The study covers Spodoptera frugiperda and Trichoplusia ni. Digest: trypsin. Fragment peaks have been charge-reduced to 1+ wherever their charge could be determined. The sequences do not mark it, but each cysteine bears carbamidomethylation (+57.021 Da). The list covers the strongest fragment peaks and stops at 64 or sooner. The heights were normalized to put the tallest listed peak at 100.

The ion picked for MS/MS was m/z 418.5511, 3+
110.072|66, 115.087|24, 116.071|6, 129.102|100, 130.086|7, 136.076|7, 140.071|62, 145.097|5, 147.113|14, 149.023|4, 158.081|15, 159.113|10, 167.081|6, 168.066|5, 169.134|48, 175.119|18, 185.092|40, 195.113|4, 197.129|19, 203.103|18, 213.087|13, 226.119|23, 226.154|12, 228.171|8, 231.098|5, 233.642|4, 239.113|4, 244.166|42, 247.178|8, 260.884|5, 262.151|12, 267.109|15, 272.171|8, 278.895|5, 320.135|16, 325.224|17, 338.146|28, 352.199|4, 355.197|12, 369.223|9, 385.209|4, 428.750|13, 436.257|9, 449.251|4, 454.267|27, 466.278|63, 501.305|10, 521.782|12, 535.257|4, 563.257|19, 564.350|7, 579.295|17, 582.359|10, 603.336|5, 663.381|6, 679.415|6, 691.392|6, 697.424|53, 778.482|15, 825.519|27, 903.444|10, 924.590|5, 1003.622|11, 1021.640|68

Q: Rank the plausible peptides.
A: HEAPQPQPPPR (very high)

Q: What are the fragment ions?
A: 110.072: imm. H, 175.119: y1, 233.642: y4(2+), 239.113: a2, 267.109: b2, 272.171: y2, 320.135: b3-H2O, 338.146: b3, 352.199: y3-NH3, 369.223: y3, 449.251: y4-NH3, 466.278: y4, 563.257: b5, 691.392: y6

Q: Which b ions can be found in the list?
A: b2, b3 and b5.